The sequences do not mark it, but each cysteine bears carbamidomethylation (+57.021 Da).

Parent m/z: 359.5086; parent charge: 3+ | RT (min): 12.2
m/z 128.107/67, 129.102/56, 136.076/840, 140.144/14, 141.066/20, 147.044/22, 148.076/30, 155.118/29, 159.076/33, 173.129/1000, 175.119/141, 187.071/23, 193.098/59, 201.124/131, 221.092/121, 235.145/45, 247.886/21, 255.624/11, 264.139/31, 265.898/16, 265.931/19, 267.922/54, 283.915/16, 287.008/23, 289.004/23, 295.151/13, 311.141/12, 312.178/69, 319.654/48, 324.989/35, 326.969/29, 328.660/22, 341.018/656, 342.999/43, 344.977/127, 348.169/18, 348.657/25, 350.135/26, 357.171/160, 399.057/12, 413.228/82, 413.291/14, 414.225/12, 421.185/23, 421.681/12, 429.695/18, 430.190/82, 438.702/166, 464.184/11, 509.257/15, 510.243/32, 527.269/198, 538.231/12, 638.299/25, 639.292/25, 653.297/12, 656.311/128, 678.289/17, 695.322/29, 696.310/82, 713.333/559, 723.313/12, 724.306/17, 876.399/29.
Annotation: [(136.076, "immonium Y"), (159.076, "internal GE-CO"), (173.129, "a2"), (175.119, "y1"), (187.071, "internal GE"), (193.098, "internal YG-CO"), (201.124, "b2"), (221.092, "internal YG"), (255.624, "y4-NH3++"), (264.139, "y4++"), (295.151, "y2-NH3"), (312.178, "y2"), (319.654, "y5-H2O++"), (328.660, "y5++"), (348.169, "y6-H2O++"), (348.657, "y6-NH3++"), (350.135, "internal YGE"), (357.171, "y6++"), (413.228, "y3"), (429.695, "y7-H2O++"), (430.190, "y7-NH3++"), (438.702, "y7++"), (509.257, "y4-H2O"), (510.243, "y4-NH3"), (527.269, "y4"), (638.299, "y5-H2O"), (639.292, "y5-NH3"), (656.311, "y5"), (695.322, "y6-H2O"), (696.310, "y6-NH3"), (713.333, "y6"), (876.399, "y7")]
Candidates:
- TVYGENTHR (secure, 99%)
Molecular formula: C45H69N15O16; Calculated mass: 1075.5047 Da; Error: -0.6 ppm; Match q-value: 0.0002

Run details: The sample was digested using trypsin. Run on LTQ Orbitrap Elite, fragmented with HCD.